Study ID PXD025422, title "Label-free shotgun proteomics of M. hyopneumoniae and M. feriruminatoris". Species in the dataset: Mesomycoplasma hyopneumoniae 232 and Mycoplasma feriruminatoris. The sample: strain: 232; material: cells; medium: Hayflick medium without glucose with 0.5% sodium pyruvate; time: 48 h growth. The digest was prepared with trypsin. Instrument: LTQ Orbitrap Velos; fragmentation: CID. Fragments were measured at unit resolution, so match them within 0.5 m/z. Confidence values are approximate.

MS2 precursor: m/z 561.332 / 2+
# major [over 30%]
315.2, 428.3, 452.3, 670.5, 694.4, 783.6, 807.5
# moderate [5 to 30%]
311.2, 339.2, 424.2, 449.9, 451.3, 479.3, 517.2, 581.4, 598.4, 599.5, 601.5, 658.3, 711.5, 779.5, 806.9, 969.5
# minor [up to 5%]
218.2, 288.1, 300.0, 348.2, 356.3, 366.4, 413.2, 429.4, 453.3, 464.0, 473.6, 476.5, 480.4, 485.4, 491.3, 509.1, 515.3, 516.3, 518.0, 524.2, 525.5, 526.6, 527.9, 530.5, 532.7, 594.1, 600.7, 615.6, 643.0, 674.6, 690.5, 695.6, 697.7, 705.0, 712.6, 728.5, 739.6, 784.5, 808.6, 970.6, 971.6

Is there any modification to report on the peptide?
Yes. To be listed: cyclisation to pyroglutamate on the N-terminus.

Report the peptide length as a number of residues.
Its length is 11 residues.

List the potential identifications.
[Gln->pyro-Glu]-QGAVLELIPAK 99%

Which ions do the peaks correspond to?
y3 315.2 | b8 807.5 | y6 670.5 | b7 694.4 | y4 428.3 | y7 783.6 | b5 452.3 | b4 339.2 | b6 581.4 | a4 311.2 | a8 779.5 | b8 isotope 808.6 | b7 isotope 695.6 | y7 isotope 784.5 | y2 218.2 | y4 isotope 429.4 | b5 isotope 453.3

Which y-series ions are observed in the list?
y2, y3, y4, y6 and y7.

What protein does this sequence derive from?
Large ribosomal subunit protein uL24 (rplX, Q601K3, Mesomycoplasma hyopneumoniae), residues 21 to 31.

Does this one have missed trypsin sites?
None were missed.

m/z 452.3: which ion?
It is b5 at m/z 452.3: the first 5 residues (QGAVL), charge 1+.